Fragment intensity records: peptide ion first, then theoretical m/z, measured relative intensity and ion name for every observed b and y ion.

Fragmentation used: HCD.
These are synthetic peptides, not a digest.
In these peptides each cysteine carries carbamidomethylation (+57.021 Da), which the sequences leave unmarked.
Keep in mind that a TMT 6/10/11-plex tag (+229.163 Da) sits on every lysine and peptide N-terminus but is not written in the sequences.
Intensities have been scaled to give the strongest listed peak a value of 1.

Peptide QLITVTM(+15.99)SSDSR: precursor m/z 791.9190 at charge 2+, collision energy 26
175.119 = 0.05 [y1]
262.151 = 1.00 [y2]
358.229 = 0.29 [b1]
377.178 = 0.01 [y3]
464.210 = 0.01 [y4]
471.313 = 0.26 [b2]
551.242 = 0.02 [y5]
584.397 = 0.28 [b3]
685.445 = 0.10 [b4]
698.277 = 0.02 [y6]
784.513 = 0.10 [b5]
799.325 = 0.08 [y7]
885.561 = 0.07 [b6]
898.393 = 0.04 [y8]
999.441 = 0.17 [y9]
1032.596 = 0.03 [b7]
1112.525 = 0.12 [y10]
1119.628 = 0.02 [b8]
1206.660 = 0.02 [b9]
1225.609 = 0.16 [y11]
1321.687 = 0.40 [b10]
1408.719 = 0.02 [b11]

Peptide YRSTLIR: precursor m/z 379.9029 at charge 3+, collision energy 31
175.119 = 1.00 [y1]
201.147 = 0.02 [y3^2]
275.171 = 0.33 [b2^2]
288.203 = 0.44 [y2]
318.687 = 0.05 [b3^2]
369.211 = 0.22 [b4^2]
373.238 = 0.05 [y6^2]
393.234 = 0.18 [b1]
401.287 = 0.52 [y3]
425.753 = 0.50 [b5^2]
482.295 = 0.30 [b6^2]
502.335 = 0.32 [y4]
589.367 = 0.33 [y5]
737.414 = 0.02 [b4]
850.498 = 0.11 [b5]

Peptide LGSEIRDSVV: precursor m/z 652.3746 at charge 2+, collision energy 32
118.086 = 0.03 [y1]
217.155 = 0.07 [y2]
343.254 = 0.40 [b1]
400.276 = 0.09 [b2]
443.271 = 0.28 [b6^2]
487.308 = 0.12 [b3]
500.785 = 0.81 [b7^2]
544.301 = 0.33 [b8^2]
575.315 = 0.05 [y5]
593.835 = 0.49 [b9^2]
616.350 = 1.00 [b4]
688.399 = 0.88 [y6]
729.434 = 0.26 [b5]
817.441 = 0.04 [y7]
904.473 = 0.07 [y8]
961.495 = 0.49 [y9]
1087.594 = 0.02 [b8]

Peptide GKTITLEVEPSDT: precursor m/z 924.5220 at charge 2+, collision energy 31
120.066 = 0.01 [y1]
235.092 = 0.04 [y2]
322.124 = 0.05 [y3]
419.177 = 0.72 [y4]
536.860 = 0.12 [b6^2]
548.220 = 0.04 [y5]
601.381 = 0.69 [b7^2]
644.450 = 0.02 [b2]
650.916 = 0.46 [b8^2]
715.437 = 1.00 [b9^2]
745.497 = 0.02 [b3]
763.963 = 0.07 [b10^2]
807.479 = 0.04 [b11^2]
858.581 = 0.04 [b4]
864.993 = 0.14 [b12^2]
959.629 = 0.03 [b5]
1072.713 = 0.04 [b6]
1201.756 = 0.10 [b7]
1300.824 = 0.08 [b8]
1429.867 = 0.18 [b9]

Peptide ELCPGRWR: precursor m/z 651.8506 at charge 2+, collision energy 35
175.119 = 0.62 [y1]
336.190 = 0.05 [y5^2]
359.213 = 1.00 [b1]
361.198 = 0.37 [y2]
416.206 = 0.05 [y6^2]
471.755 = 0.45 [b6^2]
472.748 = 0.45 [y7^2]
517.299 = 0.05 [y3]
564.795 = 0.22 [b7^2]
632.328 = 0.85 [b3]
671.374 = 0.36 [y5]
786.402 = 0.13 [b5]
831.404 = 0.15 [y6]
942.503 = 0.10 [b6]
944.488 = 0.20 [y7]

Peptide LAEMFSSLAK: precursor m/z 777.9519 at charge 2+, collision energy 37
343.254 = 0.79 [b1]
376.276 = 0.69 [y1]
414.291 = 0.52 [b2]
447.313 = 0.61 [y2]
543.334 = 1.00 [b3]
560.397 = 0.26 [y3]
647.429 = 0.32 [y4]
674.374 = 0.63 [b4]
734.461 = 0.53 [y5]
821.443 = 0.40 [b5]
881.529 = 0.47 [y6]
908.475 = 0.29 [b6]
995.507 = 0.32 [b7]
1012.570 = 0.38 [y7]
1108.591 = 0.22 [b8]
1141.612 = 0.24 [y8]
1179.628 = 0.25 [b9]
1212.650 = 0.47 [y9]

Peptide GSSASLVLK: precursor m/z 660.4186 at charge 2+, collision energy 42
287.192 = 0.23 [b1]
374.224 = 0.24 [b2]
376.276 = 0.84 [y1]
461.256 = 0.31 [b3]
489.360 = 0.68 [y2]
532.293 = 0.41 [b4]
588.428 = 0.36 [y3]
619.325 = 1.00 [b5]
701.512 = 0.13 [y4]
732.409 = 1.00 [b6]
788.544 = 0.16 [y5]
831.477 = 0.68 [b7]
859.581 = 0.07 [y6]
944.561 = 0.22 [b8]
946.613 = 0.06 [y7]
1033.646 = 0.05 [y8]

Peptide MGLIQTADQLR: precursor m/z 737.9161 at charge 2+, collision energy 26
175.119 = 0.30 [y1]
288.203 = 0.04 [y2]
361.211 = 0.30 [b1]
416.262 = 1.00 [y3]
418.232 = 0.11 [b2]
531.316 = 0.31 [b3]
602.326 = 0.04 [y5]
644.400 = 0.30 [b4]
703.373 = 0.11 [y6]
772.459 = 0.22 [b5]
831.432 = 0.15 [y7]
873.507 = 0.10 [b6]
944.516 = 0.28 [y8]
1057.600 = 0.05 [y9]
1059.571 = 0.69 [b8]
1114.621 = 0.30 [y10]
1187.629 = 0.13 [b9]
1300.713 = 0.11 [b10]

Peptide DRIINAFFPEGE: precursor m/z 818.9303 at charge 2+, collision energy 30
148.060 = 0.02 [y1]
205.082 = 0.04 [y2]
334.124 = 0.04 [y3]
345.197 = 0.07 [b1]
431.177 = 1.00 [y4]
456.777 = 0.10 [b6^2]
501.298 = 0.03 [b2]
530.311 = 0.45 [b7^2]
578.246 = 0.20 [y5]
603.845 = 0.74 [b8^2]
614.382 = 0.02 [b3]
652.372 = 0.13 [b9^2]
716.893 = 0.47 [b10^2]
727.466 = 0.03 [b4]
745.404 = 0.15 [b11^2]
841.509 = 0.04 [b5]
912.546 = 0.06 [b6]
1059.615 = 0.20 [b7]
1206.683 = 0.46 [b8]
1292.663 = 0.02 [y11]
1432.779 = 0.01 [b10]